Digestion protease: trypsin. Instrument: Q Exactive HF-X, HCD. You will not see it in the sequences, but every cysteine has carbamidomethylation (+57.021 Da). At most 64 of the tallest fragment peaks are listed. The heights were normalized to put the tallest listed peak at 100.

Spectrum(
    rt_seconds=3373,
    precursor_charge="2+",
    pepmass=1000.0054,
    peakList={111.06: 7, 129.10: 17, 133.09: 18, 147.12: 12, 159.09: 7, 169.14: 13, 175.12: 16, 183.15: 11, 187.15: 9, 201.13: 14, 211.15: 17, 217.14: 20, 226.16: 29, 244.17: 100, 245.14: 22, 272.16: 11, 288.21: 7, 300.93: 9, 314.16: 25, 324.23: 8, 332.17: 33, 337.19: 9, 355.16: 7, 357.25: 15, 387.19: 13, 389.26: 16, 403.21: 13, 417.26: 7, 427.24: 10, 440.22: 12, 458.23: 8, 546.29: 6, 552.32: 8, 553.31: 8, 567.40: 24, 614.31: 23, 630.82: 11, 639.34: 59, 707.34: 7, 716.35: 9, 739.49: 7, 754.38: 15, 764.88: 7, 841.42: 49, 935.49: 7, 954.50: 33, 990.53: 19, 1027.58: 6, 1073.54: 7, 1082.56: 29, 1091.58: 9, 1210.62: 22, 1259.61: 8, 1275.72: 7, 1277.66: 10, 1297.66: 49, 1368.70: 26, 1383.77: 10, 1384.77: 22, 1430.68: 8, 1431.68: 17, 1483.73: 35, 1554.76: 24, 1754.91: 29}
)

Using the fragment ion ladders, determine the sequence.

A precursor at m/z 1000.0054 with charge 2+ means a neutral mass of 1997.996 Da.

We read the y series from the C-terminus, starting from water plus a proton (19.018):
y1 175.12: +156.10 = R
y2 288.21: +113.09 = L/I
y3 389.26: +101.05 = T
y4 552.32: +163.06 = Y
y6 754.38: +202.06 = tentatively A + M, or D + S, order unknown
y7 841.42: +87.04 = S
y8 954.50: +113.08 = L/I
y9 1082.56: +128.06 = Q
y10 1210.62: +128.06 = Q
y11 1297.66: +87.04 = S
y12 1368.70: +71.04 = A
y13 1483.73: +115.03 = D
y14 1554.76: +71.03 = A
From: last y ion; to: whole peptide (MH+); difference: 444.24 = residues left unassigned

b series read N-terminus first; origin at a proton (1.007):
b2 245.14: +244.13 = tentatively F + P, or L/I + M, order unknown
b3 332.17: +87.03 = S

Across the two ladders, b 332.17 to the complement of y 1554.76: 113.08 = L/I

Result: <gap 244.13>SLADASQQLS<gap 202.06>YTLR, incomplete where a mass is shown. I and L are not distinguished.

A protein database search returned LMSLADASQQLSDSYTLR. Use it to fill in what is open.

LM weighs 244.125, for the gap of 244.13.
DS weighs 202.059, for the gap of 202.06.
Its calculated mass is 1997.973 Da, and the precursor gives 1997.996.

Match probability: 0.99
Fragment annotation: 175.12 y1 +R, 288.21 y2 +L, 389.26 y3 +T, 552.32 y4 +Y, 754.38 y6 +DS, 841.42 y7 +S, 954.50 y8 +L, 1082.56 y9 +Q, 1210.62 y10 +Q, 1297.66 y11 +S, 1368.70 y12 +A, 1483.73 y13 +D, 1554.76 y14 +A, 245.14 b2 +LM, 332.17 b3 +S, 314.16 b3-H2O, 427.24 b4-H2O, 1430.68 b14-NH3, 217.14 a2, 201.13 int SL, 272.16 int SLA, 387.19 int SLAD, 403.21 int MSLA
Probable co-eluting peptide: KPEQMPDFVADATPLLPK (2+), giving 147.12 y1, 226.16 b2, 244.17 y2, 357.25 y3, 567.40 y5, 614.31 b5, 739.49 y7, 1383.77 y13